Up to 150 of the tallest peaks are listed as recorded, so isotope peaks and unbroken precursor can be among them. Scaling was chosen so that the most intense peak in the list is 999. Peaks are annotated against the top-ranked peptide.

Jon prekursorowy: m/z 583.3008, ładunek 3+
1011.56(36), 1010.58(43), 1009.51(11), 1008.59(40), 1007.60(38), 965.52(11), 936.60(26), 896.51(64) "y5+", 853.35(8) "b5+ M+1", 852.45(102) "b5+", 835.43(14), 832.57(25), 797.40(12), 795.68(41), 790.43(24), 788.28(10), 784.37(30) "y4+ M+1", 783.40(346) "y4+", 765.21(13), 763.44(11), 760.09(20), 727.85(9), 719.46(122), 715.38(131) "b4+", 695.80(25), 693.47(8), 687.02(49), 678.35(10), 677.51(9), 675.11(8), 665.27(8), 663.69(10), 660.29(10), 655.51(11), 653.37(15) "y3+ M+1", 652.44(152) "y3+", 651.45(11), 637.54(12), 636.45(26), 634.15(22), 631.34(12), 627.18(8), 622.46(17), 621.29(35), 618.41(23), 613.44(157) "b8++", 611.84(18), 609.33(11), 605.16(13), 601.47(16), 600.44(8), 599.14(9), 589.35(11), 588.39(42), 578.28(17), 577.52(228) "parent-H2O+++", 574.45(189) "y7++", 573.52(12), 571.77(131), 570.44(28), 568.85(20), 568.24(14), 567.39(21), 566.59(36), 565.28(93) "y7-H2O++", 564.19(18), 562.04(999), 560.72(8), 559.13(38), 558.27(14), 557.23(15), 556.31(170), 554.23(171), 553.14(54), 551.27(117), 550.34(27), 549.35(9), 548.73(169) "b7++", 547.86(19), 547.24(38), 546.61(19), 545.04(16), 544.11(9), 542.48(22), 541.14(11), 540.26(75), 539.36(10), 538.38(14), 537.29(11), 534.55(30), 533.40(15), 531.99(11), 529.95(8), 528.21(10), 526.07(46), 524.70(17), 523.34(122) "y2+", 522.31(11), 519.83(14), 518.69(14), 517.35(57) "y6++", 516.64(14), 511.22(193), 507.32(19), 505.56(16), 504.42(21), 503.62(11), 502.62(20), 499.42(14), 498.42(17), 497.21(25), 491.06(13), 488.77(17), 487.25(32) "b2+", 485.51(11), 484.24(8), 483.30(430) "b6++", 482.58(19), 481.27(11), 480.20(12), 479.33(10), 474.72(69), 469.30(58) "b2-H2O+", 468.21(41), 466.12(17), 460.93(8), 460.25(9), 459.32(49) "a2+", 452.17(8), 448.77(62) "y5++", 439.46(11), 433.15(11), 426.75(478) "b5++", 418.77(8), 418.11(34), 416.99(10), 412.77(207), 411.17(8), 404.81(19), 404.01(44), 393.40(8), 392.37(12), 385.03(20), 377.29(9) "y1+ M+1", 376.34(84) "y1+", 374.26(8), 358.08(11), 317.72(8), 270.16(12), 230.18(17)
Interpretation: (tmt)-QENNHLMEM(ox)K(tmt)
Reliability: probable
Mods: a TMT 6/10/11-plex tag on the N-terminus, oxidation on M9 and a TMT 6/10/11-plex tag on K10
Chemical formula: C67[13C]8H124N18[15N]2O23S2
Monoisotopic mass: 1746.8799 Da
Precursor mass error: +0.4 ppm
Share of listed intensity explained: 41%
Cleavages seen: 8 of 9
Protein's organism: Homo sapiens
Neutral mass: 1746.881 Da
Residues whose order the peaks leave open: Q1-E2

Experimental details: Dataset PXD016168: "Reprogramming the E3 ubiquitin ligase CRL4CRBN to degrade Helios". The sample was obtained from Homo sapiens. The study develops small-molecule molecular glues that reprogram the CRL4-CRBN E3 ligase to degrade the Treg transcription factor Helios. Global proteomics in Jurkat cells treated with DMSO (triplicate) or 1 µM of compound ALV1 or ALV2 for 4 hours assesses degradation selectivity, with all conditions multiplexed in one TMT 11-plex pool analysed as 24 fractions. Digestion of the proteins employed trypsin. Instrument: Orbitrap Fusion Lumos; fragmentation: CID. Expect fragment mass errors of up to 0.5 m/z.